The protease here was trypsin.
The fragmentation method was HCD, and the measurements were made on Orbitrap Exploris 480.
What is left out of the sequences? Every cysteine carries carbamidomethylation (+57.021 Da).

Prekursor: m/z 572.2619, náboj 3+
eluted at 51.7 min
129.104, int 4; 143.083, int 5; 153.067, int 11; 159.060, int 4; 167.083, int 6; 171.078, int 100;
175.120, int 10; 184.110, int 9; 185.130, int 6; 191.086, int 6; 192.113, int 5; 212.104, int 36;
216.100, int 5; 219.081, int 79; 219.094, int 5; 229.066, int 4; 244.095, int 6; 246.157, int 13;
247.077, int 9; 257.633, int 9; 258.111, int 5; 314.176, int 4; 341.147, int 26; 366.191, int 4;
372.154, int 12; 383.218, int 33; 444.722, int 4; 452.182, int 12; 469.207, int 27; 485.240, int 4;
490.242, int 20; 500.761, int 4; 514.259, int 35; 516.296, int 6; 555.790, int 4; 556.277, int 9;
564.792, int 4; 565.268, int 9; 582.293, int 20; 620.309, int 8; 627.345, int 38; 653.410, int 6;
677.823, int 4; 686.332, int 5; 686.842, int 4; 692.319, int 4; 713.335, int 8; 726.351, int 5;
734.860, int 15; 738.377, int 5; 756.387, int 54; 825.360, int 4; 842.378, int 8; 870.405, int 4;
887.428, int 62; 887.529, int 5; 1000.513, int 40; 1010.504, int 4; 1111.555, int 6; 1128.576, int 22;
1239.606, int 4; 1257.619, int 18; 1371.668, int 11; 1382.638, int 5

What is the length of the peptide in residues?
A total of 14 residues.

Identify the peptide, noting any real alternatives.
DMPNEQLMELMHAR (99%)

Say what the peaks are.
175.120 y1 | 184.110 int PN-CO | 192.113 y3++ | 212.104 int PN | 216.100 int NE-CO | 219.081 a2 | 229.066 b2-H2O | 244.095 int NE | 246.157 y2 | 247.077 b2 | 257.633 y4++ | 258.111 int EQ | 314.176 y5++ | 341.147 int PNE | 366.191 y3-NH3 | 372.154 int NEQ | 383.218 y3 | 469.207 int PNEQ | 485.240 int NEQL | 490.242 y12+++ | 500.761 y8++ | 514.259 y4 | 555.790 y9-H2O++ | 556.277 y9-NH3++ | 564.792 y9++ | 582.293 int PNEQL | 620.309 y10-H2O++ | 627.345 y5 | 677.823 y11-NH3++ | 686.332 y11++ | 713.335 int PNEQLM | 726.351 y12-NH3++ | 734.860 y12++ | 738.377 y6-H2O | 756.387 y6 | 870.405 y7-NH3 | 887.428 y7 | 1000.513 y8 | 1111.555 y9-NH3 | 1128.576 y9 | 1239.606 y10-H2O | 1257.619 y10 | 1371.668 y11